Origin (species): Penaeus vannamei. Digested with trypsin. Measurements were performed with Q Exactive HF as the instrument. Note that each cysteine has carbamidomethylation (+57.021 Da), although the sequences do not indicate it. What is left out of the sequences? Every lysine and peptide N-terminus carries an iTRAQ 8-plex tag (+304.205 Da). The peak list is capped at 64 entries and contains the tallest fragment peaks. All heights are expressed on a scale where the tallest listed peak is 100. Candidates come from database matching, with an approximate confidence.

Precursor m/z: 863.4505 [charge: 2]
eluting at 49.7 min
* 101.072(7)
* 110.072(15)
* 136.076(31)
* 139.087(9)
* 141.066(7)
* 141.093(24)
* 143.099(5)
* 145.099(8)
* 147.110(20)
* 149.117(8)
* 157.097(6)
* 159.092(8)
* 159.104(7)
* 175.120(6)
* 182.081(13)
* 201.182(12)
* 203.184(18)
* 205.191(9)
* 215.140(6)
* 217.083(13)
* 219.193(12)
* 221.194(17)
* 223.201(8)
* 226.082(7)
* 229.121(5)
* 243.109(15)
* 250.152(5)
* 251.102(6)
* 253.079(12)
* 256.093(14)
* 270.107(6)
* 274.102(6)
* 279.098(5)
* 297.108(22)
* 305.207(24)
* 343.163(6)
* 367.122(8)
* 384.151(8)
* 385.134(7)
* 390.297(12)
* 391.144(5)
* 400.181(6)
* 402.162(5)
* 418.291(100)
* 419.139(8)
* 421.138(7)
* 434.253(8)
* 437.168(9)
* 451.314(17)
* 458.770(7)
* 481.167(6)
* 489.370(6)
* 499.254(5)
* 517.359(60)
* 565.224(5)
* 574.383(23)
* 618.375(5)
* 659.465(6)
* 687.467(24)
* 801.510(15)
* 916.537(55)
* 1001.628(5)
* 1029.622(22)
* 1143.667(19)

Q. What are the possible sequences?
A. LVGLNDLNQGTDY
Match confidence: 99%
Lower-ranked matches: nothing close

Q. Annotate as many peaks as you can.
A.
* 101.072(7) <Q immonium>
* 110.072(15) <none>
* 136.076(31) <Y immonium>
* 139.087(9) <none>
* 141.066(7) <none>
* 141.093(24) <none>
* 143.099(5) <none>
* 145.099(8) <none>
* 147.110(20) <none>
* 149.117(8) <none>
* 157.097(6) <int. VG>
* 159.092(8) <none>
* 159.104(7) <none>
* 175.120(6) <none>
* 182.081(13) <y1>
* 201.182(12) <none>
* 203.184(18) <none>
* 205.191(9) <none>
* 215.140(6) <none>
* 217.083(13) <int. TD>
* 219.193(12) <none>
* 221.194(17) <none>
* 223.201(8) <none>
* 226.082(7) <none>
* 229.121(5) <none>
* 243.109(15) <int. NQ>
* 250.152(5) <none>
* 251.102(6) <none>
* 253.079(12) <none>
* 256.093(14) <int. GTD-H2O>
* 270.107(6) <none>
* 274.102(6) <int. GTD>
* 279.098(5) <y2-H2O>
* 297.108(22) <y2>
* 305.207(24) <none>
* 343.163(6) <none>
* 367.122(8) <none>
* 384.151(8) <none>
* 385.134(7) <none>
* 390.297(12) <a1>
* 391.144(5) <none>
* 400.181(6) <int. GLND>
* 402.162(5) <int. QGTD>
* 418.291(100) <b1>
* 419.139(8) <none>
* 421.138(7) <none>
* 434.253(8) <none>
* 437.168(9) <y4-H2O>
* 451.314(17) <none>
* 458.770(7) <none>
* 481.167(6) <none>
* 489.370(6) <a2>
* 499.254(5) <none>
* 517.359(60) <b2>
* 565.224(5) <y5-H2O>
* 574.383(23) <b3>
* 618.375(5) <none>
* 659.465(6) <none>
* 687.467(24) <b4>
* 801.510(15) <b5>
* 916.537(55) <b6>
* 1001.628(5) <a7>
* 1029.622(22) <b7>
* 1143.667(19) <b8>

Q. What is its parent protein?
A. Alpha-amylase (Q26193), residues 179 to 191; the same sequence is also encoded elsewhere (other genes: 2).

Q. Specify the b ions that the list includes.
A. b1, b2, b3, b4, b5, b6, b7 and b8.

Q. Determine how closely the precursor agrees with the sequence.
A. Referenced to the computed m/z of 863.4517, the error is -1.4 ppm.

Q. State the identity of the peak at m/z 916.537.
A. m/z: 916.537 | Ion: b6 | Description: the first 6 residues (LVGLND), charge 1+